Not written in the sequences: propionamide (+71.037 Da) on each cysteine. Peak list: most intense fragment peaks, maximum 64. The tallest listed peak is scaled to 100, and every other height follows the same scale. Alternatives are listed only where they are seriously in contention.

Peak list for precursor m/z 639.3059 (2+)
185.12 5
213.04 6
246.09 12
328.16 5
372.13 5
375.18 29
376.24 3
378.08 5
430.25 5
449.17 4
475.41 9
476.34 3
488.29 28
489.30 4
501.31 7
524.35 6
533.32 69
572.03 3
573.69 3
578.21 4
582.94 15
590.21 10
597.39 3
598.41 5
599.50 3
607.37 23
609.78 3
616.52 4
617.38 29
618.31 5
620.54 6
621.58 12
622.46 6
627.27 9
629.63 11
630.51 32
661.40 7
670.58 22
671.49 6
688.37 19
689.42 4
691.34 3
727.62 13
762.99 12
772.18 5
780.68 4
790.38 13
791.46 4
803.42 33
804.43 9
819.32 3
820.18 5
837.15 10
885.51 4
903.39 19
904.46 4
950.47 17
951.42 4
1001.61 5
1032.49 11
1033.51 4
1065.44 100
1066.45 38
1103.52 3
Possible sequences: {"LVDM[Oxidation]DAEIEAR": "99%"}
Modifications: oxidation on M4; Mass error: +0.3 ppm; Share of listed intensity explained: 71%; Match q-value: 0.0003; Stretches of unproven order: none
Labelled peaks: 185.12 (a2) | 213.04 (b2) | 246.09 (y2) | 328.16 (b3) | 375.18 (y3) | 376.24 (y3 iso1) | 488.29 (y4) | 489.30 (y4 iso1) | 533.32 (y9++) | 582.94 (y10++) | 590.21 (b5) | 617.38 (y5) | 618.31 (y5 iso1) | 630.51 (precursor-H2O++) | 661.40 (b6) | 688.37 (y6) | 689.42 (y6 iso1) | 790.38 (b7) | 791.46 (b7 iso1) | 803.42 (y7) | 804.43 (y7 iso1) | 885.51 (b8-H2O) | 903.39 (b8) | 904.46 (b8 iso1) | 950.47 (y8) | 951.42 (y8 iso1) | 1032.49 (b9) | 1033.51 (b9 iso1) | 1065.44 (y9) | 1066.45 (y9 iso1) | 1103.52 (b10)

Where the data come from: Sample conditions: run type: fraction series; organism: Methanosaeta and Candidatus Velamenicoccus archaeovorus (enrichment culture); material: cells; medium: methanogenic medium with limonene as carbon source; fraction: gel slice 10. The proteins had been digested by trypsin. Mass spectrometer: LTQ Orbitrap Velos. Fragmentation method: CID. Fragment m/z values are accurate only to about 0.5.